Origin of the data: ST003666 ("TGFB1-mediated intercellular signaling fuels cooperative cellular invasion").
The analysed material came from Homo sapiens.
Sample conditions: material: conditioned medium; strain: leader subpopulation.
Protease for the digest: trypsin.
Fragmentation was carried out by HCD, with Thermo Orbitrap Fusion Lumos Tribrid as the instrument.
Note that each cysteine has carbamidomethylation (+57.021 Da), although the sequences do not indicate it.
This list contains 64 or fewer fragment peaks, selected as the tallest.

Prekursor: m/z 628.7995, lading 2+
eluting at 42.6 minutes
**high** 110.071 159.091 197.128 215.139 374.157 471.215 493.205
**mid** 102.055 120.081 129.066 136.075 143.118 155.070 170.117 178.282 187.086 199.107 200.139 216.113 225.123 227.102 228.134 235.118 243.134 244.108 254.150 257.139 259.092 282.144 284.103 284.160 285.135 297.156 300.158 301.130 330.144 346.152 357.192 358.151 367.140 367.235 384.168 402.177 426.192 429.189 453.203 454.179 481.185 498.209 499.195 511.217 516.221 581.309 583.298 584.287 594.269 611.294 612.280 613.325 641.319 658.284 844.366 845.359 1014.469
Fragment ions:
- 374.16: y3+ +PEE
- 511.22: y4+ +H
- 658.28: y5+ +F
- 844.37: y6+ +W
- 1014.47: y8+ +GL
- 243.13: b2+ +EI
- 300.16: b3+ +G
- 259.09: y2-H2O+
- 493.21: y4-H2O+
- 225.12: b2-H2O+
- 282.14: b3-H2O+
- 581.31: b5-H2O+
- 102.06: a1+
- 215.14: a2+
- 199.11: int. PE-CO
- 227.10: int. PE
- 235.12: int. HP
- 257.14: int. FH-CO
- 285.14: int. FH
- 357.19: int. GLW
- 471.22: int. WFH
- 110.07: Imm-H
- 120.08: Imm-F
- 159.09: Imm-W
Match: EIGLWFHPEE
Posterior probability: 99%
Modifications: none
Theoretical neutral mass: 1255.5873 Da
Matched intensity: 56%
Bonds covered: 6 of 9
Source protein: Nucleoside diphosphate kinase A (NME1, P15531)
Specificity: one end was not made by the enzyme